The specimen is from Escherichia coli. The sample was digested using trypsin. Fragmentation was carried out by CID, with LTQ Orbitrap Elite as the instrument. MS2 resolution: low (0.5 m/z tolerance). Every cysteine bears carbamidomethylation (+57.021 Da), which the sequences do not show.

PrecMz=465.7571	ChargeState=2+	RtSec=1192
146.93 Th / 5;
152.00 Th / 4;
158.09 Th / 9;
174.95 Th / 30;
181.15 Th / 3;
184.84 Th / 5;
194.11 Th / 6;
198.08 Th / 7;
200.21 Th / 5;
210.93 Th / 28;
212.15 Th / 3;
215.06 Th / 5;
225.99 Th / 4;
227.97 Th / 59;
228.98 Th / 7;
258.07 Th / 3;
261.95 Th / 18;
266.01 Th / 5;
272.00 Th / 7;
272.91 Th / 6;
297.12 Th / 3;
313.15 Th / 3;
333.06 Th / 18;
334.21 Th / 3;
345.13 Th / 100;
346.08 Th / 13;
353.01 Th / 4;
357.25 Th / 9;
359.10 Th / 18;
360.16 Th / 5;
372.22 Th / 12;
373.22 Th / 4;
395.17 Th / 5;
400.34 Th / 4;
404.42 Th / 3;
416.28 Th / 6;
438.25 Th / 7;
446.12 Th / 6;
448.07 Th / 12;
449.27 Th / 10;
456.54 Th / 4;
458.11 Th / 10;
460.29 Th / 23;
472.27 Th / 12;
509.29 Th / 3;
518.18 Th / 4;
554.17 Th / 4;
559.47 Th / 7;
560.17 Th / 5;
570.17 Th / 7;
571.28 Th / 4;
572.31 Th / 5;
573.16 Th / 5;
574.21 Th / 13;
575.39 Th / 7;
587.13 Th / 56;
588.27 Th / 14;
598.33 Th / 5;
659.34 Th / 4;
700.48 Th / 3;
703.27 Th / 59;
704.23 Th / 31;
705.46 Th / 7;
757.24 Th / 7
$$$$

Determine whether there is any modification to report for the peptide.
Negative.

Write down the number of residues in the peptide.
Number of residues: 8.

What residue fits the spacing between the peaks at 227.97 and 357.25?
Gap: 129.28 | Match: glutamate (E) | Residue mass: 129.04

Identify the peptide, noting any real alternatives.
1. VQEQLASR (high, 99%)

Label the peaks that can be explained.
174.95: y1 +R, 261.95: y2 +S, 333.06: y3 +A, 446.12: y4 +L, 574.21: y5 +Q, 703.27: y6 +E, 227.97: b2 +VQ, 357.25: b3 +E, 598.33: b5 +QL, 158.09: y1-NH3, 210.93: b2-NH3, 704.23: y6 iso1

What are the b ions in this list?
b2, b3 and b5.

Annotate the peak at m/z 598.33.
m/z 598.33 is b5: the first 5 residues (VQEQL), charge 1+.